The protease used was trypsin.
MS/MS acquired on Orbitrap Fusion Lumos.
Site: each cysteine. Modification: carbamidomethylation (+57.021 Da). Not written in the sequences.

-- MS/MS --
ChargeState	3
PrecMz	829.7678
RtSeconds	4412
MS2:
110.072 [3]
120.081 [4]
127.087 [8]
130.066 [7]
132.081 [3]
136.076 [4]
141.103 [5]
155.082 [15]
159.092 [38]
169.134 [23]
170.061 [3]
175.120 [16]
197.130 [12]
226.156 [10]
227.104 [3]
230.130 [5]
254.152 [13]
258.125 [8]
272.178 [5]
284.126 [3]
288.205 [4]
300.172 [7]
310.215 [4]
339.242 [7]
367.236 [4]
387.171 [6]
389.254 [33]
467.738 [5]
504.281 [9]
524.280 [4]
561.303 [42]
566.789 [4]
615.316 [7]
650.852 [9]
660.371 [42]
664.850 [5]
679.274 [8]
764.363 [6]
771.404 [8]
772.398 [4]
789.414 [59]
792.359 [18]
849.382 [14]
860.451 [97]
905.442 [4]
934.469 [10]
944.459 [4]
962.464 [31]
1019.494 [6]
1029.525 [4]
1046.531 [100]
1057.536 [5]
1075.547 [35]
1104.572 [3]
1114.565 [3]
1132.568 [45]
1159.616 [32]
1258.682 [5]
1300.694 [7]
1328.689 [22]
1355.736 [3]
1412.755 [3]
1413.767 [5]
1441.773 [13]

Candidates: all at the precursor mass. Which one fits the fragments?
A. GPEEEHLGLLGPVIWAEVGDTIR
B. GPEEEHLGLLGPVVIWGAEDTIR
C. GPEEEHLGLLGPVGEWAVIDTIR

Final answer: A, GPEEEHLGLLGPVIWAEVGDTIR. Ion matches (b and y): 26 for A, 20 for B and 20 for C.

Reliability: 0.99
Matched peaks:
1046.53: y9
860.45: y8
789.41: y7
1132.57: b11
660.37: y6
561.30: y5
159.09: imm. W
1075.55: b10
389.25: y3
1159.62: y10
962.46: b9
169.13: PV-CO internal
1328.69: b13
792.36: b7
175.12: y1
155.08: b2
849.38: b8
254.15: GPV internal
1441.77: b14
197.13: PV internal
934.47: a9
504.28: y4
127.09: a2
679.27: b6
258.13: WA internal
771.40: y7-H2O
615.32: b12++
1300.69: a13
300.17: IW internal
387.17: WAE internal
764.36: a7
1413.77: y13 isotope
272.18: IW-CO internal
230.13: WA-CO internal
1258.68: y11
664.85: b13++
1057.54: b10-H2O
310.22: PVI internal
288.21: y2
944.46: b9-H2O
367.24: LGPV internal
566.79: b11++
227.10: PE internal
1104.57: a11
1355.74: y12
1412.76: y13
284.13: b3
110.07: imm. H
1114.57: b11-H2O